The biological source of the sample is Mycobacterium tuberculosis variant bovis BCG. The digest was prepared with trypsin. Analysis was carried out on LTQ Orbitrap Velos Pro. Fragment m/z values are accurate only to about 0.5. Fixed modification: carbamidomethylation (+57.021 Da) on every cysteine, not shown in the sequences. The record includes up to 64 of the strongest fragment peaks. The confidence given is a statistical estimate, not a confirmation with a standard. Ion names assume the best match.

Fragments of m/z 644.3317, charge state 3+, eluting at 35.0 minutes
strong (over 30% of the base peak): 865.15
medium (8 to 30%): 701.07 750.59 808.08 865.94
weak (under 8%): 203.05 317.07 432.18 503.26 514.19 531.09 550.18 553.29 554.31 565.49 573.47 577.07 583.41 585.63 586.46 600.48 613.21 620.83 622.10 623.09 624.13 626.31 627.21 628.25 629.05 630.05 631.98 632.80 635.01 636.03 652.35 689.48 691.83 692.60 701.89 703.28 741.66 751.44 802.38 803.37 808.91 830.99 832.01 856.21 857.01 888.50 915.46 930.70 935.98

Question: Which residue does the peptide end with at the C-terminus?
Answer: K (lysine).

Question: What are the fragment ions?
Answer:
- 432.18: b(4)
- 531.09: b(5)
- 620.83: y(18)+++
- 628.25: y(6)-H2O
- 629.05: y(6)-H2O M+1
- 701.07: y(14)++
- 703.28: y(7)
- 750.59: y(15)++
- 802.38: y(8)
- 803.37: y(8) M+1
- 808.08: y(16)++
- 865.15: y(17)++

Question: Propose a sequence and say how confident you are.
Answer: AMNDVETAALIVGGHTFGK
Certainty: near certain, 99%

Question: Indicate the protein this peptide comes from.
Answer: Catalase-peroxidase (katG, P9WIE5), residues 256 to 274.

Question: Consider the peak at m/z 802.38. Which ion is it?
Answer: Assignment for m/z 802.38: y(8), i.e. the last 8 residues (VGGHTFGK), charge 1+.

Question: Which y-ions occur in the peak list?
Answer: y7, y8, y14, y15, y16, y17 and y18.